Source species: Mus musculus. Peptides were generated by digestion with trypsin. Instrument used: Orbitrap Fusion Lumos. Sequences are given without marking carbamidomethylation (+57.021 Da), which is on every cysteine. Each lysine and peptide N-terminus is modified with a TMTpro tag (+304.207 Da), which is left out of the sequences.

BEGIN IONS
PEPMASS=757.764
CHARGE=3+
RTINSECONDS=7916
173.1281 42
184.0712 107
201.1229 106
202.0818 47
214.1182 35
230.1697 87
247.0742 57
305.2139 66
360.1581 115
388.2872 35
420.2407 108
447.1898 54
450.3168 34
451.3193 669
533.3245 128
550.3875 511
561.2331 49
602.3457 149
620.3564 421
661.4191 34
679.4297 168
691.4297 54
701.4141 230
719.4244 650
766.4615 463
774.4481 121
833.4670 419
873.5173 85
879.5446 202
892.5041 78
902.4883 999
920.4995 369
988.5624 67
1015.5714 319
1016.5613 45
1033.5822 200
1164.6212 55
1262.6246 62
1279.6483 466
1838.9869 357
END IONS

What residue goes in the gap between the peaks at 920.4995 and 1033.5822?
The gap amounts to 113.0827; the matching residue is leucine or isoleucine (L/I) at residue mass 113.0841.

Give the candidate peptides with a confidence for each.
DLSVNSLMDILSEVK
Estimated probability: 0.99
Alternatives: none close

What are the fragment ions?
902.4883 -> b6-H2O; 451.3193 -> y1; 719.4244 -> b4; 550.3875 -> y2; 1279.6483 -> b9; 766.4615 -> y4; 620.3564 -> b3; 833.4670 -> b5; 920.4995 -> b6; 1015.5714 -> b7-H2O; 701.4141 -> b4-H2O; 879.5446 -> y5; 1033.5822 -> b7; 679.4297 -> y3; 602.3457 -> b3-H2O; 533.3245 -> b2; 360.1581 -> internal-LMD; 420.2407 -> b1; 184.0712 -> internal-NS-H2O; 201.1229 -> internal-LS; 892.5041 -> a6; 305.2139 -> whole tag; 1262.6246 -> b9-NH3; 247.0742 -> internal-MD; 1164.6212 -> b8; 691.4297 -> a4; 447.1898 -> internal-SLMD; 202.0818 -> internal-NS; 1016.5613 -> b7-NH3; 173.1281 -> internal-LS-CO; 214.1182 -> internal-VN; 661.4191 -> y3-H2O

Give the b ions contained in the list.
b1, b2, b3, b4, b5, b6, b7, b8 and b9.